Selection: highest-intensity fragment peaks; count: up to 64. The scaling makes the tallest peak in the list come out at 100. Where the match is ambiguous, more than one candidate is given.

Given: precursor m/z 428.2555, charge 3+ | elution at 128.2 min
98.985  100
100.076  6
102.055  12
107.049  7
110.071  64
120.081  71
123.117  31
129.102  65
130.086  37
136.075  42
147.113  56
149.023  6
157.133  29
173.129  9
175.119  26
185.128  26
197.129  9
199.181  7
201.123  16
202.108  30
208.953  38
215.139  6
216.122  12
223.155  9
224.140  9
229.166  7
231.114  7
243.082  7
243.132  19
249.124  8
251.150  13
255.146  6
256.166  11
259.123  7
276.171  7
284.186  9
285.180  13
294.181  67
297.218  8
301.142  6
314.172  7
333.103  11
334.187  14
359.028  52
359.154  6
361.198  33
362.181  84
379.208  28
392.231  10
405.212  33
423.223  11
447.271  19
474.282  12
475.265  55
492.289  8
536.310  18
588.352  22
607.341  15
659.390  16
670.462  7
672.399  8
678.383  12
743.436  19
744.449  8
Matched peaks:
102.055: immonium E
110.071: immonium H
120.081: immonium F
129.102: y1-H2O
130.086: y1-NH3
147.113: y1
157.133: internal LA-CO
185.128: internal LA
215.139: internal LE-CO
223.155: internal IH-CO
224.140: b2-H2O
243.132: internal LE
251.150: internal IH
256.166: internal LAA
276.171: y2-H2O
294.181: y2
314.172: internal ALE
361.198: b3-H2O
362.181: b3-NH3
379.208: b3
405.212: y3-H2O
423.223: y3
474.282: b4-H2O
475.265: b4-NH3
492.289: b4
536.310: y4
588.352: b5-NH3
607.341: y5
659.390: b6-NH3
678.383: y6
Ranking:
1. QIHLLAALEFK [secure]
Error: +0.1 ppm
Matched intensity: 60%
Bonds covered: 8 of 10
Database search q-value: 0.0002
Protein match: Adenylate kinase 2 (Smp_061940, A0A3Q0KGQ7)
Residues: 123-133
Taxon: Schistosoma mansoni
Neutral mass: 1281.745 Da
Residues the ladder does not order: Q1-H3

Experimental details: The sample is from Schistosoma mansoni. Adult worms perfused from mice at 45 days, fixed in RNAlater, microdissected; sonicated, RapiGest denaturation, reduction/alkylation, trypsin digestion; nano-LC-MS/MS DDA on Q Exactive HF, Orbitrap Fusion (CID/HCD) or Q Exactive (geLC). Conditions of this sample: material: male head; time: adult, 45 days after mouse infection; sex: male. The proteins had been digested by trypsin.